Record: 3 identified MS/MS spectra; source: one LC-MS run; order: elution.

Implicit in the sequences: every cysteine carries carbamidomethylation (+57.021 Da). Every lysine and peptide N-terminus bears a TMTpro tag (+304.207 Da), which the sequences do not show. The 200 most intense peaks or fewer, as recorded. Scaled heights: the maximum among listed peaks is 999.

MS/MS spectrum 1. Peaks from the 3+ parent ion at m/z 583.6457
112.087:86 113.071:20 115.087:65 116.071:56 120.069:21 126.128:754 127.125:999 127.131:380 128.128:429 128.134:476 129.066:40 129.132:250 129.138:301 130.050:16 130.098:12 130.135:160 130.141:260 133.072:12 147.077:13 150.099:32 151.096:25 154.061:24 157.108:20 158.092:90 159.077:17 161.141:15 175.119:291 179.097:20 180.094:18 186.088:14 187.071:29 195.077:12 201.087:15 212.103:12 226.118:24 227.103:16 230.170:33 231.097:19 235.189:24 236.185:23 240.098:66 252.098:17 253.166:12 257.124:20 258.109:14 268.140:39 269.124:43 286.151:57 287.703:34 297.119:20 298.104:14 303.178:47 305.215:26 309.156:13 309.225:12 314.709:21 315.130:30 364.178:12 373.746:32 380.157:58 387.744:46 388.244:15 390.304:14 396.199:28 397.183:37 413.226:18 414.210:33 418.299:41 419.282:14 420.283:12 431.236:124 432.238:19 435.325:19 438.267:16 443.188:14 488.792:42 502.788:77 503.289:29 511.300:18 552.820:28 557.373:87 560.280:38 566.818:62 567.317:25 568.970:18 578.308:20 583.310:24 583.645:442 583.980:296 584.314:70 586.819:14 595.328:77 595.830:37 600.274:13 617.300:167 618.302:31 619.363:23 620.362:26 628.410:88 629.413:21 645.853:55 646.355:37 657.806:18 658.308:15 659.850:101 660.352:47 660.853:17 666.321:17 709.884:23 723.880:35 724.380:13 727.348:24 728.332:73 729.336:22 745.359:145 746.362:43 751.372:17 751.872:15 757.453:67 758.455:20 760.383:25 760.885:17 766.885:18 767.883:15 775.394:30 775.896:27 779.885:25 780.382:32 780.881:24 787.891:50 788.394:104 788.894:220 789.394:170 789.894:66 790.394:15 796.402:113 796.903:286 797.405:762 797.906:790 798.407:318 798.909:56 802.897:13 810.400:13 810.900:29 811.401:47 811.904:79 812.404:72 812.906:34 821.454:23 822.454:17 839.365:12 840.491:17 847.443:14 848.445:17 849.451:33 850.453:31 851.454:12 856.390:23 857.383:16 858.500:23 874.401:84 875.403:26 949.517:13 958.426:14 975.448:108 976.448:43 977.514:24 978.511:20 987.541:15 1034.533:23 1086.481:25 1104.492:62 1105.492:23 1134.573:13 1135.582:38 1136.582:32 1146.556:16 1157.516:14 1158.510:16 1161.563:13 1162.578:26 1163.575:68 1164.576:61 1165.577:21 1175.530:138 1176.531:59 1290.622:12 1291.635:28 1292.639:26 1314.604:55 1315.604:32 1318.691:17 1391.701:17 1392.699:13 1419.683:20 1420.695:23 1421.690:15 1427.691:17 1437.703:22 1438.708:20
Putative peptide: LRAETEQGEQQR - secure
PTMs: only the fixed ones | Bond coverage: 11 of 11 | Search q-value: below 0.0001 | Source protein: Plectin (PLEC, Q15149) | Neutral mass: 1747.915 Da | Residues the ladder does not order: none
Peak identities: 112.087 is immonium R-17, 126.128 is tag reporter, 127.125 is tag reporter, 127.131 is tag reporter, 128.128 is tag reporter, 128.134 is tag reporter, 129.132 is tag reporter, 129.138 is tag reporter, 130.135 is tag reporter, 130.141 is tag reporter, 157.108 is y1-18, 158.092 is y1-17, 159.077 is int GE-28, 175.119 is y1, 186.088 is int QG, 187.071 is int GE, 201.087 is int AE, 231.097 is int ET, 240.098 is int EQ-18, 257.124 is int QQ, 258.109 is int EQ, 286.151 is y2-17, 287.703 is b2(2+), 297.119 is int EQG-18, 303.178 is y2, 305.215 is tag ion, 309.156 is y5(2+), 314.709 is b3-17(2+), 315.130 is int EQG, 364.178 is y6-18(2+), 387.744 is b4(2+), 388.244 is b4(2+)+i, 390.304 is a1, 413.226 is y3-18, 414.210 is y3-17, 418.299 is b1, 431.236 is y3, 432.238 is y3+i, 438.267 is b5(2+), 443.188 is int QGEQ, 502.788 is b6(2+), 503.289 is b6(2+)+i, 557.373 is b2-17, 560.280 is y4, 566.818 is b7(2+), 567.317 is b7(2+)+i, 583.645 is precursor(3+), 583.980 is precursor(3+)+i, 584.314 is precursor(3+)+2i, 586.819 is b8-17(2+), 595.328 is b8(2+), 595.830 is b8(2+)+i, 600.274 is y5-17, 617.300 is y5, 618.302 is y5+i, 628.410 is b3-17, 629.413 is b3-17+i, 657.806 is y11-17(2+), 658.308 is y11-17(2+)+i, 659.850 is b9(2+), 660.352 is b9(2+)+i, 660.853 is b9(2+)+2i, 666.321 is y11(2+), 723.880 is b10(2+), 724.380 is b10(2+)+i, 727.348 is y6-18, 728.332 is y6-17, 729.336 is y6-17+i, 745.359 is y6, 746.362 is y6+i, 757.453 is b4-17, 758.455 is b4-17+i, 856.390 is y7-18, 857.383 is y7-17, 858.500 is b5-17, 874.401 is y7, 875.403 is y7+i, 958.426 is y8-17, 975.448 is y8, 976.448 is y8+i, 987.541 is b6-17, 1086.481 is y9-18, 1104.492 is y9, 1105.492 is y9+i, 1157.516 is y10-18, 1158.510 is y10-17, 1175.530 is y10, 1176.531 is y10+i, 1314.604 is y11-17, 1315.604 is y11-17+i, 1318.691 is b9

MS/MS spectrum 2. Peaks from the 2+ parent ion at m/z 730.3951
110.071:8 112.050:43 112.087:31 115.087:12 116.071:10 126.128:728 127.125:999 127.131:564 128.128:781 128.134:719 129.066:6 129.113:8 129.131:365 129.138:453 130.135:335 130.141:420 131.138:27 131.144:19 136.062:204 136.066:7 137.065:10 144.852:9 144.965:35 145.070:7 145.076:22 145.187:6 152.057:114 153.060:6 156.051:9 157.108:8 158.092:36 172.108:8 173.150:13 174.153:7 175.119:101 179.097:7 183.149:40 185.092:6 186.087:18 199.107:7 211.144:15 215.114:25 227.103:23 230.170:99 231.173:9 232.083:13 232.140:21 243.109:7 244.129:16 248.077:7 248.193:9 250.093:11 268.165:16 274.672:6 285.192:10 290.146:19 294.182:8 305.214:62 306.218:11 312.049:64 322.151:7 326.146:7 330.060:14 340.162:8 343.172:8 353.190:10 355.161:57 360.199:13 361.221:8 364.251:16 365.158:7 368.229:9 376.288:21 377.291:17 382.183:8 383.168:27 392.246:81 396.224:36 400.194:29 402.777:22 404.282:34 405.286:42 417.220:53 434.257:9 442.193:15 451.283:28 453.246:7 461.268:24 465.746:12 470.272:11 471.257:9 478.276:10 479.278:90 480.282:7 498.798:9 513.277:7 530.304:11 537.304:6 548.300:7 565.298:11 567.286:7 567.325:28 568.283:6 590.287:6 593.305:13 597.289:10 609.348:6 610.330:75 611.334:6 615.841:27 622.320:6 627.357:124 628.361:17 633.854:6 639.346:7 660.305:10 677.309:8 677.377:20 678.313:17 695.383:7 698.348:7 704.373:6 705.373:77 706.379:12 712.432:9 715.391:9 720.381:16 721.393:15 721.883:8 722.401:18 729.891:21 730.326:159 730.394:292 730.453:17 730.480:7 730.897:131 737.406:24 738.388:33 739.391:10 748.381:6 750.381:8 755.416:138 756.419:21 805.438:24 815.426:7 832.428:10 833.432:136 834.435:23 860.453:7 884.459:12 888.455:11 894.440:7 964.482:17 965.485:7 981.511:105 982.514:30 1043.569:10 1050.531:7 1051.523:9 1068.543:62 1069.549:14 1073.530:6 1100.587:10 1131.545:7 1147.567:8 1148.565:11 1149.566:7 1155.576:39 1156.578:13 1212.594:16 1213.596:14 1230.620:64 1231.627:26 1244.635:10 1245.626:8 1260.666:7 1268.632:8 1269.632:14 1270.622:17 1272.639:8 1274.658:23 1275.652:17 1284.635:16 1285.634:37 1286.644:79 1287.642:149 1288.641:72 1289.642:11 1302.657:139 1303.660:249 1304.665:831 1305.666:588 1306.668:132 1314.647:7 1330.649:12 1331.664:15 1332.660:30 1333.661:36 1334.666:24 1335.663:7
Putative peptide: SSPEQPIGQGR - secure
PTMs: only the fixed ones | Bond coverage: 10 of 10 | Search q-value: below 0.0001 | Source protein: Integrator complex subunit 1 (INTS1, Q8N201) | Neutral mass: 1458.776 Da | Residues the ladder does not order: none
Peak identities: 112.087 is immonium R-17, 126.128 is tag reporter, 127.125 is tag reporter, 127.131 is tag reporter, 128.128 is tag reporter, 128.134 is tag reporter, 129.113 is immonium R, 129.131 is tag reporter, 129.138 is tag reporter, 130.135 is tag reporter, 130.141 is tag reporter, 131.138 is tag reporter, 131.144 is tag reporter, 157.108 is y1-18, 158.092 is y1-17, 175.119 is y1, 215.114 is y2-17, 232.140 is y2, 243.109 is int GQG, 268.165 is int PIG, 305.214 is tag ion, 306.218 is tag ion+i, 343.172 is y3-17, 355.161 is int PEQ, 360.199 is y3, 364.251 is a1, 392.246 is b1, 396.224 is int QPIG, 400.194 is y4-17, 417.220 is y4, 442.193 is int SPEQ, 451.283 is a2, 453.246 is int PIGQG, 461.268 is b2-18, 479.278 is b2, 480.282 is b2+i, 513.277 is y5-17, 530.304 is y5, 565.298 is int PEQPI, 610.330 is y6-17, 611.334 is y6-17+i, 622.320 is int PEQPIG, 627.357 is y6, 628.361 is y6+i, 677.377 is a4, 705.373 is b4, 706.379 is b4+i, 721.393 is precursor-18(2+), 721.883 is precursor-17(2+), 730.394 is precursor(2+), 730.897 is precursor(2+)+i, 738.388 is y7-17, 739.391 is y7-17+i, 755.416 is y7, 756.419 is y7+i, 805.438 is a5, 815.426 is b5-18, 833.432 is b5, 834.435 is b5+i, 884.459 is y8, 964.482 is y9-17, 965.485 is y9-17+i, 981.511 is y9, 982.514 is y9+i, 1043.569 is b7, 1050.531 is y10-18, 1051.523 is y10-17, 1068.543 is y10, 1069.549 is y10+i, 1100.587 is b8, 1268.632 is b10-17

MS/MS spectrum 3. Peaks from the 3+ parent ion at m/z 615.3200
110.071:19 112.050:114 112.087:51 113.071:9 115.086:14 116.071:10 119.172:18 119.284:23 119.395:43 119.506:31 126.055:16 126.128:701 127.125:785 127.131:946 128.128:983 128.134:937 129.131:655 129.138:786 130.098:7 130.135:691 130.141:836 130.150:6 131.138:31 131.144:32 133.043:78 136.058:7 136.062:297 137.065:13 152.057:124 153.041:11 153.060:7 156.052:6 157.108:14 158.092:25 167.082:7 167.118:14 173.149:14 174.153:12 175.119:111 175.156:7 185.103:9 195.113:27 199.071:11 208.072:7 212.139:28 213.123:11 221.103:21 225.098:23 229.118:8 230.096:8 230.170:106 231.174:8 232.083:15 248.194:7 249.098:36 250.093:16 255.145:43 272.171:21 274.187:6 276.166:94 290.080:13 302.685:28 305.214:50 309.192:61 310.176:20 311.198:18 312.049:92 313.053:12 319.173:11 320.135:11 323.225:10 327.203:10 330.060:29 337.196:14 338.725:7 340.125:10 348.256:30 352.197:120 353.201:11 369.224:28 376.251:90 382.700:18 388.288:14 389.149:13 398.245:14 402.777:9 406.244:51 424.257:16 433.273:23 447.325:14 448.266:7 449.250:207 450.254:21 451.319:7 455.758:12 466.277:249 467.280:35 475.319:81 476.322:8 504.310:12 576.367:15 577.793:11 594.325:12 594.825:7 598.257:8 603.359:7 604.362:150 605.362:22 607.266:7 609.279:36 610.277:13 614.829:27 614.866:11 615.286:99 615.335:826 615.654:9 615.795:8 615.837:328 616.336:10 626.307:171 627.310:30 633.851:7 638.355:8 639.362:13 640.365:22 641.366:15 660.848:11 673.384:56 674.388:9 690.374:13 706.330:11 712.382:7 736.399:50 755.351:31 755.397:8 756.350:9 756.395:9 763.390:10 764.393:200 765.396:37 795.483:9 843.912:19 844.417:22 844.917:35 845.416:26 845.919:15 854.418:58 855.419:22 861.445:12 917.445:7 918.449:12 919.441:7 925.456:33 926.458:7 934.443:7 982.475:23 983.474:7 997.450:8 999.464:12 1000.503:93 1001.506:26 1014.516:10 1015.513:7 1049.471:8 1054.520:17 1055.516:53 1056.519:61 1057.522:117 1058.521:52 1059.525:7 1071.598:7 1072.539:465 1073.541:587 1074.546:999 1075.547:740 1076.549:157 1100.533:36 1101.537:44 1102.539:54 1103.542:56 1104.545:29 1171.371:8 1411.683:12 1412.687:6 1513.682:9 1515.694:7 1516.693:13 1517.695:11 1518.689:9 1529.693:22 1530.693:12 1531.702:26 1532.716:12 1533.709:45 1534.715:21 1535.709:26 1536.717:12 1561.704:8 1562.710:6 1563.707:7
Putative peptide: QAADEDDKGMR - probable
PTMs: only the fixed ones | Bond coverage: 6 of 10 | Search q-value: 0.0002 | Source protein: Protein PRRC2A (PRRC2A, P48634) | Neutral mass: 1842.938 Da | Residues the ladder does not order: A3-D4, E5-D6, K8-M10
Peak identities: 112.087 is immonium R-17, 126.128 is tag reporter, 127.125 is tag reporter, 127.131 is tag reporter, 128.128 is tag reporter, 128.134 is tag reporter, 129.131 is tag reporter, 129.138 is tag reporter, 130.135 is tag reporter, 130.141 is tag reporter, 131.138 is tag reporter, 131.144 is tag reporter, 157.108 is y1-18, 158.092 is y1-17, 175.119 is y1, 305.214 is tag ion, 398.245 is y4(2+), 433.273 is b1, 455.758 is y5(2+), 504.310 is b2, 577.793 is y7(2+), 626.307 is y8-18(2+), 690.374 is b4, 795.483 is y4, 934.443 is b6, 1049.471 is b7, 1411.683 is y10, 1412.687 is y10+i
Probably co-isolated: AVECPPPR (2+), giving 272.171 is y2, 369.224 is y3, 466.277 is y4, 475.319 is b2, 604.362 is b3, 755.351 is y6, 764.393 is b4, 854.418 is y7, 861.445 is b5

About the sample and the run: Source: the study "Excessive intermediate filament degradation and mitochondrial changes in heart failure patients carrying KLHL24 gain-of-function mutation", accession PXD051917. Derived from Homo sapiens. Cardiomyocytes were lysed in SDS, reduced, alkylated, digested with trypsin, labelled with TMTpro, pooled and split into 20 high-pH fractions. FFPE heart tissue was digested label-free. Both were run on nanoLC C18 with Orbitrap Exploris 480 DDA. Digestion protease: trypsin. Acquisition details: instrument Orbitrap Exploris 480, fragmentation HCD.